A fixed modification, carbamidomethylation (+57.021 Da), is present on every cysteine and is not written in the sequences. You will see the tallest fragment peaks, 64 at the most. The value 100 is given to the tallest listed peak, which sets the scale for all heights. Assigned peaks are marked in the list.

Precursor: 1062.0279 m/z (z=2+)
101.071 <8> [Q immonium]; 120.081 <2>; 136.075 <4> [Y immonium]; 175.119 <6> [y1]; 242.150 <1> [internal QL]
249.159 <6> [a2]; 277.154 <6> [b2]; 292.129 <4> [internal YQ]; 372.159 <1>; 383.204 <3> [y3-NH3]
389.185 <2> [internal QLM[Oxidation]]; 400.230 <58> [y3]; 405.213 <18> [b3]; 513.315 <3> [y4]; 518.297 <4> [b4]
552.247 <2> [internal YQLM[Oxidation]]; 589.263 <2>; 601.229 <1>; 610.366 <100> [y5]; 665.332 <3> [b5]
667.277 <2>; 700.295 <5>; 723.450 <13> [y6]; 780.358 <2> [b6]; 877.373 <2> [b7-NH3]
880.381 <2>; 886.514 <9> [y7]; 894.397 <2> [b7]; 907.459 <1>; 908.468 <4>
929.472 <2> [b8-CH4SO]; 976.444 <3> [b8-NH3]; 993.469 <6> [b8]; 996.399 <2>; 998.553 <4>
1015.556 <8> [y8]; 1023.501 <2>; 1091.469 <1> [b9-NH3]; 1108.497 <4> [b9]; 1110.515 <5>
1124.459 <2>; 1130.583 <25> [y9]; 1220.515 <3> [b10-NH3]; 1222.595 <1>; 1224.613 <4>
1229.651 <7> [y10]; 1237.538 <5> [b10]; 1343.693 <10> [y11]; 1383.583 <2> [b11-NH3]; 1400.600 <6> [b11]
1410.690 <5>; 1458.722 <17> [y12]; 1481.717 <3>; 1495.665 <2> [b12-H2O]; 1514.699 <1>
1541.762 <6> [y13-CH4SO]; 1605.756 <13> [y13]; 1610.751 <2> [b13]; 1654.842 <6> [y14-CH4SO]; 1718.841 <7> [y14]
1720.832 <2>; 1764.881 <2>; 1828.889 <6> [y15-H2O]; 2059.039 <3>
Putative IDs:
  IYQLM[Oxidation]DNVDEYIPIPQR | 99%
Modifications: oxidation on M5; Molecular formula: C95H147N23O30S; Bond coverage: 14 of 16; Precursor neutral mass: 2122.041 Da; Order not shown by the fragments: I1-Y2, P15-Q16

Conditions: Sample from Nicotiana benthamiana. Conditions of this sample: material: leaf nuclear fractions and isolated Cajal bodies; extract: fluorescence-activated sorted nuclei and particles, crosslink reversed; method: label-free, Orbitrap Exploris 480, top20 HCD; pooled peak list. The proteins were cleaved with trypsin. Note that fragments of known charge are reported as if singly charged.